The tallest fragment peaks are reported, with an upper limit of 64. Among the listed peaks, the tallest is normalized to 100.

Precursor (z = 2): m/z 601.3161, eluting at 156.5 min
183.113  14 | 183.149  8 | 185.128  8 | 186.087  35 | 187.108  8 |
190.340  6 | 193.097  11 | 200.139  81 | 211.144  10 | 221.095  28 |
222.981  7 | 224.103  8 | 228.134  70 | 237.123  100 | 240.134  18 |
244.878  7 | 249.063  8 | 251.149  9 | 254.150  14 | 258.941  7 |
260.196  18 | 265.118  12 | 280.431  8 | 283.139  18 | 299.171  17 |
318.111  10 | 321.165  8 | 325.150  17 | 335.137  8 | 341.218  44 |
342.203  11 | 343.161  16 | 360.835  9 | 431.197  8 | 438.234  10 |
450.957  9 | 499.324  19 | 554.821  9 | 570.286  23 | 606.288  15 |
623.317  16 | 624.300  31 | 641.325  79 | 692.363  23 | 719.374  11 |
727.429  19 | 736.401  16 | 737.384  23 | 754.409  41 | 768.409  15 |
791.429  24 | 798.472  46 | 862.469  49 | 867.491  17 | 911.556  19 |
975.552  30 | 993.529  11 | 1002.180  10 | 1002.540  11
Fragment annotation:
mz,ion
221.095,y2 +AM
335.137,y3 +N
343.161,b4
570.286,b6 +LN
641.325,b7 +A
754.409,b8 +I
867.491,b9 +I
318.111,y3-17
431.197,y4-17
224.103,b3-18
325.150,b4-18
438.234,b5-18
623.317,b7-18
624.300,b7-17
736.401,b8-18
737.384,b8-17
299.171,int(LNA)
341.218,int(IIN)
ID: PSGTLNAIINAM, 99%
Modified residues: none
Theoretical neutral mass: 1200.6173 Da
Matched intensity: 33%
Cleavages seen: 6 of 11
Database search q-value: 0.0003
Measured neutral mass: 1200.618 Da
Stretches of unproven order: P1-T4, L5-N6, A11-M12

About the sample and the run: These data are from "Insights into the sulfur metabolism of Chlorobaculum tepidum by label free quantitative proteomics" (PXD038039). Species: Chlorobaculum tepidum TLS. The peptides result from digestion with trypsin. Fragmentation was done with HCD.